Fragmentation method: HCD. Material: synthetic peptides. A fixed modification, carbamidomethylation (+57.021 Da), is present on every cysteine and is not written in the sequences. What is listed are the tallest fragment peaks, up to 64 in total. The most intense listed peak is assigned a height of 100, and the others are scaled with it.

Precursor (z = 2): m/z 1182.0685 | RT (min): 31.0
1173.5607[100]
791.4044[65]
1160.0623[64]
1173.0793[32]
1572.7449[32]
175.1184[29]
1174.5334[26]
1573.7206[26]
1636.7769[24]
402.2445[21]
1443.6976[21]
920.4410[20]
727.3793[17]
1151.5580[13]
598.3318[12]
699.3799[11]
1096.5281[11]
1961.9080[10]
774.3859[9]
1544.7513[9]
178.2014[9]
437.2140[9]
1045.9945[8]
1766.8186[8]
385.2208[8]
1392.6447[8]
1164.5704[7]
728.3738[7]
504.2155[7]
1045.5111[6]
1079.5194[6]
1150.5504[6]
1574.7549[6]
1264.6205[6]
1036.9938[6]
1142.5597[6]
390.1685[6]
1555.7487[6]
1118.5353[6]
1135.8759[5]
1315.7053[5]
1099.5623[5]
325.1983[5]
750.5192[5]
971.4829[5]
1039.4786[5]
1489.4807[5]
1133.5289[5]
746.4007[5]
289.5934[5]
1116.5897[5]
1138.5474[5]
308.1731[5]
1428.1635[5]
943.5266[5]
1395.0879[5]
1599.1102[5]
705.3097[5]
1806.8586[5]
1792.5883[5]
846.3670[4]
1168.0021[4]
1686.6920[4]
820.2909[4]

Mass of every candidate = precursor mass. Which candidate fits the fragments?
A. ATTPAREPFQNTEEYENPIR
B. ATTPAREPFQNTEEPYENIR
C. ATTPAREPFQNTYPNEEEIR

Candidate B.

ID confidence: secure
Annotated peaks: 1173.5607 [precursor-NH3²⁺], 791.4044 [y6], 1173.0793 [precursor-H2O²⁺], 1572.7449 [b14], 175.1184 [y1], 1636.7769 [y13], 402.2445 [y3], 1443.6976 [b13], 920.4410 [y7], 727.3793 [b7], 598.3318 [b6], 699.3799 [a7], 1961.9080 [b17], 774.3859 [y6-NH3], 1544.7513 [a14], 385.2208 [y3-NH3], 1392.6447 [y11], 504.2155 [int(PYEN)], 1045.5111 [y17²⁺], 1150.5504 [y9], 1036.9938 [y17-NH3²⁺], 390.1685 [int(EPY)], 1099.5623 [b10], 325.1983 [int(PAR)], 971.4829 [b9], 1133.5289 [y9-NH3]